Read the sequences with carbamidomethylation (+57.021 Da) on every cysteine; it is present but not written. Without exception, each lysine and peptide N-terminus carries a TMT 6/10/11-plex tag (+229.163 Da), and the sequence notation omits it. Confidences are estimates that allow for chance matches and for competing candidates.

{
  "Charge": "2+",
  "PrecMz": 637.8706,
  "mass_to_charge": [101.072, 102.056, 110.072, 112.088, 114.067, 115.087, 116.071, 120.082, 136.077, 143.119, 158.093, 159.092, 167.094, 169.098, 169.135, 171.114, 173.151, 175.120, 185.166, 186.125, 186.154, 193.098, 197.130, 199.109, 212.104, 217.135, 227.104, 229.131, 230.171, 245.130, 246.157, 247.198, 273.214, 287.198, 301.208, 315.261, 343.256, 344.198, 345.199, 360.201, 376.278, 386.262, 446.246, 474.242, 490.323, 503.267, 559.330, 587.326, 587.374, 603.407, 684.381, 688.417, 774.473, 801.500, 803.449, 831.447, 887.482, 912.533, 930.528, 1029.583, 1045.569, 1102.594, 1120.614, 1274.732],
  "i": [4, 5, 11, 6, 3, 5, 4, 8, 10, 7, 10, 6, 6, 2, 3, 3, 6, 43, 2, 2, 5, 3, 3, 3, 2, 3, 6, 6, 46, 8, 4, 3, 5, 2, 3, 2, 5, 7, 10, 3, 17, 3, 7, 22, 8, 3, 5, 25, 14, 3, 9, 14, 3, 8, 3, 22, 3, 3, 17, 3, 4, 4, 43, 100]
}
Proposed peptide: DEIPFVVAR (high)
Formula: C56[13C]4H96N13[15N]O16
Calculated monoisotopic mass: 1273.7233 Da
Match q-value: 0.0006
Protein match: Aconitate hydratase (acnA, Q0K8F1)
Residues: 78-86
Species: Cupriavidus necator
Neutral mass: 1273.727 Da
Residues the ladder does not order: none
Ions assigned:
y1: 175.120
y2: 246.157
y6: 688.417
y7: 801.500
b1: 345.199
b2: 474.242
b3: 587.326
b4: 684.381
b5: 831.447
b6: 930.528
b7: 1029.583
y1-NH3: 158.093
y2-NH3: 229.131
y8-H2O: 912.533
a2: 446.246
a3: 559.330
a5: 803.449
parent: 1274.732
int(PFV): 344.198
immonium E: 102.056
immonium R-NH3: 112.088
immonium F: 120.082
tag ion: 230.171

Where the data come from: Sample species: Cupriavidus necator H16. Proteolysis was carried out with trypsin. The spectra were recorded on Q Exactive. Processing: isotope clusters collapsed and converted to charge 1; other peaks left as measured.